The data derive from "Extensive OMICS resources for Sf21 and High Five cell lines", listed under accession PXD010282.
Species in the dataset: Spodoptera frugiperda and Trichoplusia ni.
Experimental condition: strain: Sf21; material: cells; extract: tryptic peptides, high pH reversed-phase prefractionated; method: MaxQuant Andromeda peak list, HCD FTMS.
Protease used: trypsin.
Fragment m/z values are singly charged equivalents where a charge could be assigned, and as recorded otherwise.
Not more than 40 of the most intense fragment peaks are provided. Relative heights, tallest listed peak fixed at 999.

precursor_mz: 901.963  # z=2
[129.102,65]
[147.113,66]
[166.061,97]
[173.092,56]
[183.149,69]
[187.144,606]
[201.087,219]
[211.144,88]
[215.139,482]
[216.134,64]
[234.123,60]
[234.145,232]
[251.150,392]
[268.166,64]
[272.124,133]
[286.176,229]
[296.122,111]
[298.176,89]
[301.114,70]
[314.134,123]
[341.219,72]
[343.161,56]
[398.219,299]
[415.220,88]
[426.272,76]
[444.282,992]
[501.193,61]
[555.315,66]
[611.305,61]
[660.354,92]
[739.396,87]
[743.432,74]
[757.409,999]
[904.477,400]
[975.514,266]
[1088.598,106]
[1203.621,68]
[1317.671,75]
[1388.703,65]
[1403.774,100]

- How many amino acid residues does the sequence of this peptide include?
  Residue count: 17.

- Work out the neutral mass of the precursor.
  1801.911 Da [(m/z − 1.00728) × 2].

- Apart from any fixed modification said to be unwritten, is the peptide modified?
  The answer is no.

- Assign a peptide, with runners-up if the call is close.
  TLAEANDLAFPSEPLSK - very high

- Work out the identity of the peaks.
  147.113 → y1+
234.145 → y2+
444.282 → y4+
660.354 → y6+
757.409 → y7+
904.477 → y8+
975.514 → y9+
1088.598 → y10+
1203.621 → y11+
1317.671 → y12+
1388.703 → y13+
215.139 → b2+
286.176 → b3+
415.220 → b4+
129.102 → y1-H2O+
216.134 → y2-H2O+
426.272 → y4-H2O+
555.315 → y5-H2O+
739.396 → y7-H2O+
268.166 → b3-H2O+
187.144 → a2+
173.092 → internal AE-CO
183.149 → internal PL-CO
201.087 → internal AE
211.144 → internal PL
272.124 → internal AEA
296.122 → internal PSE-H2O
298.176 → internal PLS
301.114 → internal AND
314.134 → internal PSE
343.161 → internal NDL
611.305 → internal PSEPLS

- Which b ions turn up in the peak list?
  b2, b3 and b4.

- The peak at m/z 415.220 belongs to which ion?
  Peak m/z 415.220 -> b4+: the first 4 residues (TLAE), charge 1+.

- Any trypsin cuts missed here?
  No, none.